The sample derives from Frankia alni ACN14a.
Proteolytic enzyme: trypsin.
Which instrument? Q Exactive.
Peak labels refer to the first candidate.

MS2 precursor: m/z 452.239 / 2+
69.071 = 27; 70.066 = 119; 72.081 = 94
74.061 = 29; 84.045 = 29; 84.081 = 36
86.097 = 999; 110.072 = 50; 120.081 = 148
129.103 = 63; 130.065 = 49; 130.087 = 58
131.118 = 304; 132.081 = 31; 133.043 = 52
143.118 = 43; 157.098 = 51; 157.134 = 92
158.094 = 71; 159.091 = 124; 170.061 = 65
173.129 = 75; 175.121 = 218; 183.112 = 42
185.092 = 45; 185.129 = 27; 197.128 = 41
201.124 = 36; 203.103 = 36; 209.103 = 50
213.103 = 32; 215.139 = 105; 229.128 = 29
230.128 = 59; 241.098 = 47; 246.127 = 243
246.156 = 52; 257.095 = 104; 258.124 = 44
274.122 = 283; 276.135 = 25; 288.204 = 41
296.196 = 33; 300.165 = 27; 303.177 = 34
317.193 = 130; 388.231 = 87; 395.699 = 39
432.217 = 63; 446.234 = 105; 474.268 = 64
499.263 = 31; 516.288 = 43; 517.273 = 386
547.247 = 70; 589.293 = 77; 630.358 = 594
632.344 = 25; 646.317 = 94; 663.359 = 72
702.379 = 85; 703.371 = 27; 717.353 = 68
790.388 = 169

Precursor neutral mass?
The m/z less the proton mass (1.00728), all multiplied by 2, is 902.463 Da.

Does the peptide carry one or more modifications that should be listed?
Yep: carbamidomethylation on C2.

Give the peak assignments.
175.121 (y1 +R), 246.156 (y2 +A), 317.193 (y3 +A), 446.234 (y4 +E), 517.273 (y5 +A), 630.358 (y6 +L), 790.388 (y7 +C[Carbamidomethyl]), 395.699 (y7++), 274.122 (b2 +IC[Carbamidomethyl]), 158.094 (y1-NH3), 229.128 (y2-NH3), 300.165 (y3-NH3), 499.263 (y5-H2O), 246.127 (a2), 157.134 (int LA-CO), 185.129 (int LA), 84.045 (immonium E-H2O), 86.097 (immonium L/I), 133.043 (immonium C(cam))

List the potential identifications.
IC[Carbamidomethyl]LAEAAR
Match probability: 99%
Further peaks fit a co-eluting peptide: WAVDEGAR, charge 2, m/z 452.22; its peaks: 258.124 (b2), 303.177 (y3), 432.217 (y4), 547.247 (y5), 646.317 (y6), 717.353 (y7)